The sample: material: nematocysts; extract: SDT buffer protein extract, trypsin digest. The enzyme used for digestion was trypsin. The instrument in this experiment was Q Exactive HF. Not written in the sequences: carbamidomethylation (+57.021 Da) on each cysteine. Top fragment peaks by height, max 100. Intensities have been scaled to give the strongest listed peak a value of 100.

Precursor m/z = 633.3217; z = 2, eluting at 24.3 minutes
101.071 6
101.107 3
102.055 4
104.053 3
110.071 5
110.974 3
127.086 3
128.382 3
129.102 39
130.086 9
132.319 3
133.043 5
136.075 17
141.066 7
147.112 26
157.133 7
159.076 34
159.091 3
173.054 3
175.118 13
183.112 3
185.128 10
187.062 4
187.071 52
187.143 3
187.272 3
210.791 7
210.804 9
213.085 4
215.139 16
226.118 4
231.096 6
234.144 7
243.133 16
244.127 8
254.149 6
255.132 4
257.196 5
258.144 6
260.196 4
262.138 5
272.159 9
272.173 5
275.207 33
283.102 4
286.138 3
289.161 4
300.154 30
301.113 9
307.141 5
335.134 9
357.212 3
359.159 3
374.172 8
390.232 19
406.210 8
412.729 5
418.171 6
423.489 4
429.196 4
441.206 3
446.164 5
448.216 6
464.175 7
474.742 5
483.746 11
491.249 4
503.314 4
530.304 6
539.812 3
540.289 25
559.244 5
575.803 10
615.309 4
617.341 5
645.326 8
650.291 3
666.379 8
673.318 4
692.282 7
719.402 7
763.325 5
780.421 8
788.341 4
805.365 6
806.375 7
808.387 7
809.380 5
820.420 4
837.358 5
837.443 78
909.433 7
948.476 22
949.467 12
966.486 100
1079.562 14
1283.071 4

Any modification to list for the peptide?
No modifications to list.

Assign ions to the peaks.
101.107: K immonium | 102.055: E immonium | 129.102: y1-H2O | 130.086: y1-NH3 | 136.075: Y immonium | 147.112: y1 | 157.133: int. AI-CO | 159.076: a2 | 185.128: int. AI | 187.071: b2 | 215.139: int. IE-CO | 243.133: int. IE | 244.127: int. DK | 257.196: y2-H2O | 272.159: a3 | 275.207: y2 | 283.102: int. EGN-H2O | 300.154: b3 | 301.113: int. EGN | 335.134: int. GNY | 357.212: int. IDK | 390.232: y3 | 429.196: b4 | 448.216: int. GNYI | 464.175: int. EGNY | 474.742: y8-H2O²⁺ | 483.746: y8²⁺ | 503.314: y4 | 540.289: y9²⁺ | 575.803: y10²⁺ | 666.379: y5 | 763.325: b7 | 780.421: y6 | 820.420: y7-NH3 | 837.443: y7 | 948.476: y8-H2O | 949.467: y8-NH3 | 966.486: y8 | 1079.562: y9

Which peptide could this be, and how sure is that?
{"DAIEGNYIDKK": "99%"}

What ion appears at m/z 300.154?
m/z 300.154 is identified as b3, representing the first 3 residues (DAI), charge 1+.

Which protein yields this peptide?
Small ribosomal subunit protein uS17 (LOC116298382, A0A6P8ICF9, Actinia tenebrosa), residues 48 to 58.

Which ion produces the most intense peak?
At m/z 966.486: y8, corresponding to the last 8 residues (EGNYIDKK), charge 1+.

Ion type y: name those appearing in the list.
y1, y2, y3, y4, y5, y6, y7, y8, y9 and y10.